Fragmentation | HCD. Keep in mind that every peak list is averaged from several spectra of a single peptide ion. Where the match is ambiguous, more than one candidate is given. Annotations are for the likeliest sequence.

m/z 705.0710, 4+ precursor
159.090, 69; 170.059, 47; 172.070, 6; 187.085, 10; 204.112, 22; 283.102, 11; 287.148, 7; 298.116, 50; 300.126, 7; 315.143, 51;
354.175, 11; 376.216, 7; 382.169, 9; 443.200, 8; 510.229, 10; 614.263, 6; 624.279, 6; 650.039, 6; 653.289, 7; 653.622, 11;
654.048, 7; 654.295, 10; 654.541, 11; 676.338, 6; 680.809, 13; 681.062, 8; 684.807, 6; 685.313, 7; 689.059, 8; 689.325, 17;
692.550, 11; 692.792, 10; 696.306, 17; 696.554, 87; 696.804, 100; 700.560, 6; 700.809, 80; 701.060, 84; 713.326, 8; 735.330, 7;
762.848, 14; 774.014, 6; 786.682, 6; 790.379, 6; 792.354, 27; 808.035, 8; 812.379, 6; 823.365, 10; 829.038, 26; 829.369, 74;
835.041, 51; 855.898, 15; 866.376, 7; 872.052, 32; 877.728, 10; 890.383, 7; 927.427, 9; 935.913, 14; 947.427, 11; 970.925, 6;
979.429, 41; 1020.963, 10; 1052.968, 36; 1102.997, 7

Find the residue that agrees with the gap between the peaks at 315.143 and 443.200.
The gap is 128.057, which matches glutamine (Q), residue mass 128.059.

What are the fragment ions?
701.060 is p-NH3++++ M+1 | 700.809 is p-NH3++++ | 159.090 is immonium W | 315.143 is b2 | 835.041 is y21+++ | 298.116 is b2-NH3 | 979.429 is y16++ | 1052.968 is y17++ | 792.354 is y20+++ | 696.306 is b6-NH3 | 689.325 is y11++ | 855.898 is y14++ | 762.848 is y12++ | 935.913 is y15++ | 653.622 is y16+++ M+1 | 947.427 is b8 | 1020.963 is y17-CH4SO++ | 877.728 is y22+++ | 689.059 is p-CH4SO++++ | 713.326 is b6 | 443.200 is b3 | 376.216 is y3 | 287.148 is a2 | 735.330 is y18+++ | 300.126 is internal QGN | 653.289 is y16+++ | 812.379 is y13++ | 614.263 is b5 | 676.338 is y5 | 624.279 is y15+++ | 172.070 is internal GN | 790.379 is y6 | 700.560 is p-H2O++++

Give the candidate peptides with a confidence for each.
WQQGNVFSC[+57.0215]SVM[+15.9949]HEALHNHYTQK
Posterior probability: 95%